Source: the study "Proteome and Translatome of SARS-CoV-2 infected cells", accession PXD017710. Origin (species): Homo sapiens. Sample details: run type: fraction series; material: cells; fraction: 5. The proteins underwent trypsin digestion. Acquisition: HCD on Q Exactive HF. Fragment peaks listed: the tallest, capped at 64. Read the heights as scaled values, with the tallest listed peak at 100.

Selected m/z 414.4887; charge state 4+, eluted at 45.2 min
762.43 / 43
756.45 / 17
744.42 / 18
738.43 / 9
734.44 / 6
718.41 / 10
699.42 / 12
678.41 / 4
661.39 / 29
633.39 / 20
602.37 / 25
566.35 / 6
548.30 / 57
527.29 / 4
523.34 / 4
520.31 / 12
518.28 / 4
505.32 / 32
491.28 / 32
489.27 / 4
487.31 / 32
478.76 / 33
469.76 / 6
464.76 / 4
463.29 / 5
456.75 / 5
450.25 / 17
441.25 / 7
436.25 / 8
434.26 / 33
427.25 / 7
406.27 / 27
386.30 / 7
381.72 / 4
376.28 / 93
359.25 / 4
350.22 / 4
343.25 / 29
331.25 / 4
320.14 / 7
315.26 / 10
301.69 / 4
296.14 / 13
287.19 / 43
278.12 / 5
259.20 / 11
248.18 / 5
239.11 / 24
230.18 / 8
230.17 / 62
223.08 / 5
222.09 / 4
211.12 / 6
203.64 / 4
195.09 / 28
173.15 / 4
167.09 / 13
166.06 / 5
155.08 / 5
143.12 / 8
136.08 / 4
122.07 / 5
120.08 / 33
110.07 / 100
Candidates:
1. [TMT6plex]-GFGGITHGPPEK[TMT6plex] [0.99]
Formula: C70[13C]8H121N17[15N]2O20; Mass error: +0.8 ppm; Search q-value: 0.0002; Observed mass: 1653.926 Da; Stretches of unproven order: none
Annotation: immonium H 110.07 | immonium F 120.08 | int(GP) 155.08 | int(HG-CO) 167.09 | int(HG) 195.09 | int(TH-CO) 211.12 | whole tag 230.17 | int(TH) 239.11 | a1 259.20 | int(THG-H2O) 278.12 | b1 287.19 | int(THG) 296.14 | y3++ 301.69 | y4++ 350.22 | y1-NH3 359.25 | y1 376.28 | a2 406.27 | b2 434.26 | b7-H2O++ 441.25 | b7++ 450.25 | a3 463.29 | b8-H2O++ 469.76 | b8++ 478.76 | y2-H2O 487.31 | y7-NH3++ 489.27 | b3 491.28 | y2 505.32 | b9-H2O++ 518.28 | a4 520.31 | b9++ 527.29 | b4 548.30 | y3 602.37 | a5 633.39 | b5 661.39 | y4 699.42 | a6 734.44 | y5-H2O 738.43 | b6-H2O 744.42 | y5 756.45 | b6 762.43